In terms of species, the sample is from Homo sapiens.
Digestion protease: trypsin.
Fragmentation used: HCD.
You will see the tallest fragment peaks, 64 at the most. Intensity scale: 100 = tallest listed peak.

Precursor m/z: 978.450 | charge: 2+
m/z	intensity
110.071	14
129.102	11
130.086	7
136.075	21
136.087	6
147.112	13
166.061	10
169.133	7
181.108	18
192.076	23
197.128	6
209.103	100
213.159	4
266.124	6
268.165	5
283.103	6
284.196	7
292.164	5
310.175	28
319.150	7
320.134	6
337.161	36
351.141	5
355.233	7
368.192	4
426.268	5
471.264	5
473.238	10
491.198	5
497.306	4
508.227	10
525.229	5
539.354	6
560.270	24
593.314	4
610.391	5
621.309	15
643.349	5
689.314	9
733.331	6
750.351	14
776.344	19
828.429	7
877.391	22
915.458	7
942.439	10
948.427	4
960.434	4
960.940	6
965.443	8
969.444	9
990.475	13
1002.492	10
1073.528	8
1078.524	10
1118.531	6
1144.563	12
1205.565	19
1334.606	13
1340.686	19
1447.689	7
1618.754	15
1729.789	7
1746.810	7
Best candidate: AHQGNLESQLTSESYYK as its M+1 isotope (confidence 0.90)
Mods: none; Monoisotopic mass: 1953.9068 Da; Share of listed intensity explained: 73%; Source protein: 52 kDa repressor of the inhibitor of the protein kinase (THAP12, O43422); Residues: 559-575; Organism: Homo sapiens
Explained peaks: 110.071 = H immonium | 129.102 = y(1)-H2O | 130.086 = y(1)-NH3 | 136.075 = Y immonium | 147.112 = y(1) | 181.108 = a(2) | 209.103 = b(2) | 266.124 = int. HQ | 292.164 = y(2)-H2O | 310.175 = y(2) | 319.150 = b(3)-H2O | 320.134 = b(3)-NH3 | 337.161 = b(3) | 473.238 = y(3) | 491.198 = b(5)-NH3 | 508.227 = b(5) | 560.270 = y(4) | 593.314 = a(6) | 621.309 = b(6) | 689.314 = y(5) | 733.331 = b(7)-NH3 | 750.351 = b(7) | 776.344 = y(6) | 877.391 = y(7) | 942.439 = y(16)^2 | 965.443 = b(9) | 969.444 = p-NH3^2 | 990.475 = y(8) | 1078.524 = b(10) | 1118.531 = y(9) | 1205.565 = y(10) | 1334.606 = y(11) | 1447.689 = y(12) | 1618.754 = y(14) | 1729.789 = y(15)-NH3 | 1746.810 = y(15)